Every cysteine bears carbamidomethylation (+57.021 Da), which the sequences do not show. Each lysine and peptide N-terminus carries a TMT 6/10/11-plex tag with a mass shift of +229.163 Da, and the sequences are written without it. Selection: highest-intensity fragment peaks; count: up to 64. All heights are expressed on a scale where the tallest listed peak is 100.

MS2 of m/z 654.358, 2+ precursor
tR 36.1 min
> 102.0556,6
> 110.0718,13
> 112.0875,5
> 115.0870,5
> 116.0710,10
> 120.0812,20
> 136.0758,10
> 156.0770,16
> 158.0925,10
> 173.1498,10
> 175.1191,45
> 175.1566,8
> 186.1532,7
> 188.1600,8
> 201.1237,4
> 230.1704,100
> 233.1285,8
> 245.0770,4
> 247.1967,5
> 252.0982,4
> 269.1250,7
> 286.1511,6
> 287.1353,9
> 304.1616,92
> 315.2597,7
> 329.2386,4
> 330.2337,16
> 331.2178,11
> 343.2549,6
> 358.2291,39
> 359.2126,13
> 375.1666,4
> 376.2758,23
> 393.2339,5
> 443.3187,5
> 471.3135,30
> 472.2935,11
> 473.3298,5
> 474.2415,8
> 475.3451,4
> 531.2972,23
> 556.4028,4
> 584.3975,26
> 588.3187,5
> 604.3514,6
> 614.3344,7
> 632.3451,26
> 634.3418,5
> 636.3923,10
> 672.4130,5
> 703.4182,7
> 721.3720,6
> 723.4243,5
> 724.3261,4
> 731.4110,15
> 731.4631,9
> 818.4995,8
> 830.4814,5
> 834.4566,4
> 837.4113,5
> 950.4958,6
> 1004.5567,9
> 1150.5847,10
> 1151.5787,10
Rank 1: QLLFSADER, very high
Molecular formula: C55[13C]4H95N14[15N]O18
From protein: Fructose-bisphosphate aldolase C-B (aldocb, Q8JH70)
Location: 61-69
Protein's organism: Danio rerio
Neutral mass: 1306.701 Da
Peak annotations:
* 102.0556 = imm E
* 112.0875 = imm R-NH3
* 120.0812 = imm F
* 158.0925 = y1-NH3
* 175.1191 = y1
* 230.1704 = intact tag
* 245.0770 = internal DE
* 286.1511 = y2-H2O
* 287.1353 = y2-NH3
* 304.1616 = y2
* 330.2337 = a1
* 358.2291 = b1
* 443.3187 = a2
* 471.3135 = b2
* 556.4028 = a3
* 584.3975 = b3
* 724.3261 = y6
* 731.4631 = b4
* 818.4995 = b5
* 837.4113 = y7
* 950.4958 = y8
* 1004.5567 = b7

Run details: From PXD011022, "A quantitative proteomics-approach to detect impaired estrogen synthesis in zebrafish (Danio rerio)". The specimen is from Danio rerio. Experimental condition: material: testis; time: 21 days exposure. Protein digestion was performed with trypsin. MS/MS acquired on Q Exactive.